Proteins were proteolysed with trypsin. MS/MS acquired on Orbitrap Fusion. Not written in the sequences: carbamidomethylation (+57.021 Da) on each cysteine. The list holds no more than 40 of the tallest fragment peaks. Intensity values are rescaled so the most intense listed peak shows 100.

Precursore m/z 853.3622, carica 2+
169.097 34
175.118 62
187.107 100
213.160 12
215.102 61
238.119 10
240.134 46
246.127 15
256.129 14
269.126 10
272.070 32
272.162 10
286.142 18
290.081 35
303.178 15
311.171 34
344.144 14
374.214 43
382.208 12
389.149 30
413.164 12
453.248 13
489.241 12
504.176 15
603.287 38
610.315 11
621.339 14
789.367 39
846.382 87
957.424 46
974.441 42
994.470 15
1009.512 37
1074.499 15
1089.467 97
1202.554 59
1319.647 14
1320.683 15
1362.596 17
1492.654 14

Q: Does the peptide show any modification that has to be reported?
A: No.

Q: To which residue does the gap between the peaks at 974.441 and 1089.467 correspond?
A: Here the gap is 115.026, a match for aspartate (D) with its residue mass of 115.027.

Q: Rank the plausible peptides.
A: DVECLDQGWNDAQR
Estimated probability: 99%

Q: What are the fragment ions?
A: 187.107 = a2, 1089.467 = y9, 846.382 = y7, 175.118 = y1, 215.102 = b2, 1202.554 = y10, 957.424 = y8-NH3, 374.214 = y3, 974.441 = y8, 789.367 = y6, 603.287 = y5, 290.081 = internal EC, 272.070 = internal EC-H2O, 389.149 = internal VEC, 1362.596 = y11, 504.176 = b4, 303.178 = y2, 344.144 = b3, 489.241 = y4

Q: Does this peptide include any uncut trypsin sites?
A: None.